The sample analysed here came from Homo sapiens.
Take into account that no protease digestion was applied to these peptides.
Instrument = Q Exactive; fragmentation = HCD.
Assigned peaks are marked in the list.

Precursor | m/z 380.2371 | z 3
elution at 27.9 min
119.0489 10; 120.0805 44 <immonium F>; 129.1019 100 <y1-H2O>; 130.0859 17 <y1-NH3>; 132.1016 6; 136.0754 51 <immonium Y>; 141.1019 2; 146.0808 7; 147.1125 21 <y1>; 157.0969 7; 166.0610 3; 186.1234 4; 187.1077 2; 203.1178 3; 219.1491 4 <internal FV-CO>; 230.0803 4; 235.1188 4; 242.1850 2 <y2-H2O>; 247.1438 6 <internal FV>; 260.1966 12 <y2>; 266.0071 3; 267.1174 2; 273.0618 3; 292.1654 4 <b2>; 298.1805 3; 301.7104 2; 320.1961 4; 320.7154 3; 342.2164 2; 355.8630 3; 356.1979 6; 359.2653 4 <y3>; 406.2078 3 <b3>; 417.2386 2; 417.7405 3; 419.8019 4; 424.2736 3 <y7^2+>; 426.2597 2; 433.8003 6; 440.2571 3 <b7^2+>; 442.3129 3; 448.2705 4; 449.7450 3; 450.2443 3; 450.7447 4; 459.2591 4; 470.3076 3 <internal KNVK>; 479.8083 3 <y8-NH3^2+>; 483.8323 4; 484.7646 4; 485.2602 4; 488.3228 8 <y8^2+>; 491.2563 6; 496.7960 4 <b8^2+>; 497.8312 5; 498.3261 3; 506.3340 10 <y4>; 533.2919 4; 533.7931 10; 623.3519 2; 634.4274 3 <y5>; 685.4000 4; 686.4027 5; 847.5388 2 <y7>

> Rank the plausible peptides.
* YKNVKFVLK, almost certain

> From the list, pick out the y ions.
y1, y2, y3, y4, y5, y7 and y8.

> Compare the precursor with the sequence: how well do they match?
The m/z should be 380.2376 in theory, so the error is -1.4 ppm.